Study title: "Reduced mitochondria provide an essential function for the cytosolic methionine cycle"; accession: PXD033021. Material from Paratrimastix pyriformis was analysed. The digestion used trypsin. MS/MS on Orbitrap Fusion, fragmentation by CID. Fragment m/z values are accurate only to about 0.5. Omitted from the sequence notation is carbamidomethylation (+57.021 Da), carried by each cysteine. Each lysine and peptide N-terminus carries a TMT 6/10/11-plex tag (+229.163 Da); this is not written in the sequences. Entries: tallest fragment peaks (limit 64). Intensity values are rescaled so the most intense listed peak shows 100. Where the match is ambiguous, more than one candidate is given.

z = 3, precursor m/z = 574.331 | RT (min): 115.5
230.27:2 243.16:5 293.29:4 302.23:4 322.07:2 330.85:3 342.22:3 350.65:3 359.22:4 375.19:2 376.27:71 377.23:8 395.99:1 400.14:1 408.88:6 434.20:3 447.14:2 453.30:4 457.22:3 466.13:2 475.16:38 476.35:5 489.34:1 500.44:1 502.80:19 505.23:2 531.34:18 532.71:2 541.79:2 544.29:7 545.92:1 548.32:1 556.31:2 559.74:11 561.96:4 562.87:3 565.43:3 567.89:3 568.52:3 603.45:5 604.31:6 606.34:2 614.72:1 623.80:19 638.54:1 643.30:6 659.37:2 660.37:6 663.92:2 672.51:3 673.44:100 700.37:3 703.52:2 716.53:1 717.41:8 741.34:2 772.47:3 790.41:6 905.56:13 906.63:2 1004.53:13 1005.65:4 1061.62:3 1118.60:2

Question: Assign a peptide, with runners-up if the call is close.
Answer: FQVWDVGGQVK
Match probability: 0.99
Runners-up: -

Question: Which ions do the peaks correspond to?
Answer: 302.23 y(3)++, 330.85 y(4)++, 376.27 y(1), 408.88 y(6)++, 453.30 b(5)++, 475.16 y(2), 476.35 y(2) 13C, 502.80 b(6)++, 531.34 b(7)++, 559.74 b(8)++ or y(8)++, 603.45 y(3), 604.31 b(3), 623.80 b(9)++, 660.37 y(4), 700.37 y(5)-NH3, 717.41 y(5), 772.47 b(4)-H2O, 790.41 b(4), 905.56 b(5), 906.63 b(5) 13C, 1004.53 b(6), 1005.65 b(6) 13C, 1061.62 b(7), 1118.60 b(8)

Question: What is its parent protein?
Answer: ADP-ribosylation factor 1 (PAPYR_8607, A0ABQ8UHD4), residues 65 to 75.